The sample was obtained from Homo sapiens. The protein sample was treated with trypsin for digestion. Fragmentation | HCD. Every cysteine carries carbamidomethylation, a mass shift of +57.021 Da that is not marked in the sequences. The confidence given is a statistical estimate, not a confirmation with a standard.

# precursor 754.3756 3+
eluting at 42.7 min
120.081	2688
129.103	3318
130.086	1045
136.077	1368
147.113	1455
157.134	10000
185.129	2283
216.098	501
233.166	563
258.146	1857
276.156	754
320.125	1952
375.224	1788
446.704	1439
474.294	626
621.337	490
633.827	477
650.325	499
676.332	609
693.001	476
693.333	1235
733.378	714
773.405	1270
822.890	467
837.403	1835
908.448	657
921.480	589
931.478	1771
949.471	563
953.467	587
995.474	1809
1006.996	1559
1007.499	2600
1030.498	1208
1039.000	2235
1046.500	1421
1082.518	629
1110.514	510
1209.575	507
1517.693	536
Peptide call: AIGDFLKDKYDSASEM[Oxidation]VVEK
Estimated confidence: near certain
Calculated monoisotopic mass: 2260.0933 Da
Bonds covered: 11 of 19
Measured neutral mass: 2260.105 Da
Stretches of unproven order: A1-I2, G3-L6, K7-Y10, S14-E15
Interpreted peaks:
* 120.08 = immonium F
* 129.10 = y1-H2O
* 130.09 = y1-NH3
* 136.08 = immonium Y
* 147.11 = y1
* 157.13 = a2
* 185.13 = b2
* 258.15 = y2-H2O
* 276.16 = y2
* 320.13 = int. GDF
* 375.22 = y3
* 474.29 = y4
* 621.34 = y5
* 633.83 = b11^2
* 693.00 = y18^3
* 773.41 = y7-CH4SO
* 822.89 = y14^2
* 837.40 = y7
* 908.45 = y8
* 931.48 = y9-CH4SO
* 995.47 = y9
* 1007.00 = y18-CH4SO^2
* 1007.50 = y18-CH4SO^2+i
* 1030.50 = y18-NH3^2
* 1039.00 = y18^2
* 1046.50 = y10-CH4SO
* 1110.51 = y10
* 1209.58 = y11-CH4SO